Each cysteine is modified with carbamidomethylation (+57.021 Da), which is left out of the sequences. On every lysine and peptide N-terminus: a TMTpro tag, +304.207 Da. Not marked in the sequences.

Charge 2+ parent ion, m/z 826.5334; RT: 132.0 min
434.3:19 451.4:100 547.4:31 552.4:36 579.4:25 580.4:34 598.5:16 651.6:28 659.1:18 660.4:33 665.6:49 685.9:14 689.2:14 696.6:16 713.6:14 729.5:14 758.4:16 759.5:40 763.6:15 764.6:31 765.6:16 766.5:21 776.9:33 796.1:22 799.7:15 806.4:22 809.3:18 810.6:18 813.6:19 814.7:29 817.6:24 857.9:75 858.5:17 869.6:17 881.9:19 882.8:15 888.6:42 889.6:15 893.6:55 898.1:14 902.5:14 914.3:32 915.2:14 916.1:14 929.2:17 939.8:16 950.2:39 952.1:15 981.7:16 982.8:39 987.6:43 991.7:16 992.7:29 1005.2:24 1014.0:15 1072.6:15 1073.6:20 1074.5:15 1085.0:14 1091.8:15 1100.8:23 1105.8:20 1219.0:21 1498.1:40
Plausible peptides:
1. EILVEVLTK, 0.99
Modified residues: only the fixed ones
Theoretical neutral mass: 1651.0417 Da
Mass error: +6.4 ppm
Share of listed intensity explained: 39%
Backbone bonds with an ion: 8 of 8
Species: Homo sapiens
Neutral mass: 1651.052 Da
Residues the ladder does not order: none
Peak assignments: 434.3 [b1]; 451.4 [y1]; 547.4 [b2]; 552.4 [y2]; 660.4 [b3]; 665.6 [y3]; 759.5 [b4]; 764.6 [y4]; 765.6 [y4 13C]; 817.6 [prec-H2O^2]; 888.6 [b5]; 889.6 [b5 13C]; 893.6 [y5]; 987.6 [b6]; 992.7 [y6]; 1100.8 [b7]; 1105.8 [y7]; 1219.0 [y8]

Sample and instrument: The specimen is from Homo sapiens. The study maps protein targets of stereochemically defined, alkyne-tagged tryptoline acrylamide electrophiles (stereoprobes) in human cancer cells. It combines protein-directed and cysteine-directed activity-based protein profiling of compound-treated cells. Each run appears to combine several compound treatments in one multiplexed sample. Sample details: strain: Ramos; material: cells. The proteins were cleaved with trypsin. For these spectra the fragmentation method was CID. Low-resolution MS/MS; allow 0.5 m/z on fragment masses.